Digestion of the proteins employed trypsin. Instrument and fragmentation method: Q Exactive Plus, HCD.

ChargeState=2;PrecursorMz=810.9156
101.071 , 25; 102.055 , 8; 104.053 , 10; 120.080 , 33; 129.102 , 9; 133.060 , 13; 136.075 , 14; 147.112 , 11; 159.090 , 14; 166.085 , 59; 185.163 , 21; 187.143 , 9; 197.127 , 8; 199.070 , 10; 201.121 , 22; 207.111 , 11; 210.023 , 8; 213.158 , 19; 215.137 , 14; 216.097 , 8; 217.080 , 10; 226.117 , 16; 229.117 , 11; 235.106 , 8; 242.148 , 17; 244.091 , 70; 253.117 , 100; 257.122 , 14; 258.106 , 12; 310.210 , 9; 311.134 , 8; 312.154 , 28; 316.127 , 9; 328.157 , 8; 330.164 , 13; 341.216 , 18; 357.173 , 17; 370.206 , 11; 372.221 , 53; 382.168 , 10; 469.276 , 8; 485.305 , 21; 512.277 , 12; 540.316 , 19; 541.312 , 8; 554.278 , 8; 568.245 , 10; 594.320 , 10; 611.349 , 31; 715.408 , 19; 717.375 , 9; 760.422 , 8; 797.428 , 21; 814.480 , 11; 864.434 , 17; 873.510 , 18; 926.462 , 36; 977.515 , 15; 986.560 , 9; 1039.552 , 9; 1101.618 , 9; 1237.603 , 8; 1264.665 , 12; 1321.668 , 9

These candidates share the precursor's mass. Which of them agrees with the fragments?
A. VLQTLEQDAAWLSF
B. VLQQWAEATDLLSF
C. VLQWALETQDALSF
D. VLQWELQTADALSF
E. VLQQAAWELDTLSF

E
The b and y ion matches total 4 for A, 7 for B, 4 for C, 4 for D and 10 for E.

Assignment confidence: almost certain, 99%
Annotation: 166.085: y1; 253.117: y2; 213.158: b2; 341.216: b3; 469.276: b4; 540.316: b5; 611.349: b6; 797.428: b7; 926.462: b8; 1039.552: b9; 235.106: y2-H2O; 594.320: b6-NH3; 1237.603: b11-H2O; 185.163: a2; 312.154: int LDT-H2O; 328.157: int QQA; 330.164: int LDT; 370.206: int LQQ; 101.071: Q immonium; 102.055: E immonium; 120.080: F immonium; 159.090: W immonium
Likely also present: DQIYDIFQLLPQK, 2+, precursor 810.94. Ions: 147.112: y1; 244.091: b2; 357.173: b3; 372.221: y3; 485.305: y4; 873.510: y7; 1101.618: y9